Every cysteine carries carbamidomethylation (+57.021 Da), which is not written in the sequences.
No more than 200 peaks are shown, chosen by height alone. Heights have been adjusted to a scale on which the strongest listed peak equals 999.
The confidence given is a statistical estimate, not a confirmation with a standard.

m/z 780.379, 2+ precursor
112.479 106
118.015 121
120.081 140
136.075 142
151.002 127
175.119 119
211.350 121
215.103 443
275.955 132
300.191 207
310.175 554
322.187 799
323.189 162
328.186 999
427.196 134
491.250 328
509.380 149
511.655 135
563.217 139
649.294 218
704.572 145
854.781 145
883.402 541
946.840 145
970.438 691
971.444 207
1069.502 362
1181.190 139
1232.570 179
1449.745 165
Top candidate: [Acetyl]-ATLYVSPHPDDFR, 99%
PTMs: acetylation on the N-terminus
Chemical formula: C71H102N18O22
Calculated mass: 1558.7416 Da
Matched intensity: 76%
Protein match: Valine--tRNA ligase (VARS1, A0A671YKS2)
Position in protein: 2-14
Protein's organism: Sparus aurata
Neutral mass: 1558.743 Da
Peak identities:
- y1 +R, 175.12
- y2 +F, 322.19
- y5 +PDD, 649.29
- y7 +PH, 883.40
- y8 +S, 970.44
- y9 +V, 1069.50
- y10 +Y, 1232.57
- b2 +[Acetyl]-AT, 215.10
- b3 +L, 328.19
- b4 +Y, 491.25
- b3-H2O, 310.18
- a3, 300.19
- immonium F, 120.08
- immonium Y, 136.08
- y2 iso1, 323.19
- y8 iso1, 971.44

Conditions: Species of origin: Sparus aurata. Conditions of this sample: material: liver; trial: hypoxia; time: 48 h. Proteins were proteolysed with trypsin. Note that the instrument was Q Exactive.